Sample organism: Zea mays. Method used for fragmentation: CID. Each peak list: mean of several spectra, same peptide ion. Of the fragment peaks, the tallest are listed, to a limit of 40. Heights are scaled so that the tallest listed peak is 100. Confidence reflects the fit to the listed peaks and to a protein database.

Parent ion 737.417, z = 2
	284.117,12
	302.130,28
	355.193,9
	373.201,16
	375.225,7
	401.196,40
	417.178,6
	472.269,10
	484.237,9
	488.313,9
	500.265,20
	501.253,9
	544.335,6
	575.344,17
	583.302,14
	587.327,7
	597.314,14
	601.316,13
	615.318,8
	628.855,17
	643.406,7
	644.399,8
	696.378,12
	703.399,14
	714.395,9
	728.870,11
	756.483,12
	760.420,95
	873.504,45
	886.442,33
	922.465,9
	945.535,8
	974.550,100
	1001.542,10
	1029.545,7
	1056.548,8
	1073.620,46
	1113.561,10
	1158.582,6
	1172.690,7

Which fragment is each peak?
y4	488.313
y5 +S	575.344
y6 +Q	703.399
y7 +G	760.420
y8 +L	873.504
y9 +T	974.550
y10 +V	1073.620
y11 +V	1172.690
b3 +VSD	302.130
b4 +V	401.196
b5 +V	500.265
b6 +T	601.316
b7 +L	714.395
b3-H2O	284.117
b6-H2O	583.302
b7-H2O	696.378
a4	373.201
a5	472.269

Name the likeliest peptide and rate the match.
{"VSDVVTLGQSLSLR": "99%"}